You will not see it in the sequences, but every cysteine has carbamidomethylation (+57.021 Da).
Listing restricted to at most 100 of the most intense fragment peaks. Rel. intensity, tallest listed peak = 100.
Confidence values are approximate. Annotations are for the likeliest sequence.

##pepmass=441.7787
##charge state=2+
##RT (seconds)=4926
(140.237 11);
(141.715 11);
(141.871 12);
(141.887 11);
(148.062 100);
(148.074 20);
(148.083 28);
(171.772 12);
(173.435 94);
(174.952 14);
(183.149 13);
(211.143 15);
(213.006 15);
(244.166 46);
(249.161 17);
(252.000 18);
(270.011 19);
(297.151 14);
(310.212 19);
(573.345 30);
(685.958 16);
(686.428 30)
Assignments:
244.17 y2+
310.21 b3+
573.35 y5+
686.43 y6+
Leading candidate: VPLVVMPK
ID confidence: 0.90
Mods: none; Elemental formula: C42H75N9O9S; Theoretical neutral mass: 881.5408 Da; Precursor error: +2.3 ppm; Matched intensity: 22%; Bonds covered: 3 of 7; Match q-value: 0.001; From protein: Cilia- and flagella-associated protein 70 (Cfap70, D3YVL2); Location: 314-321; Organism: Mus musculus; Order taken from the database: V1-P2, V4-M6, P7-K8

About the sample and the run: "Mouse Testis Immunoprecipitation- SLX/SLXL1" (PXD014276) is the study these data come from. Source species: Mus musculus. Sample details: material: testis lysate; treatment: SLX/SLXL1 antibody immunoprecipitation. Proteins were digested with trypsin. Fragmentation technique: HCD.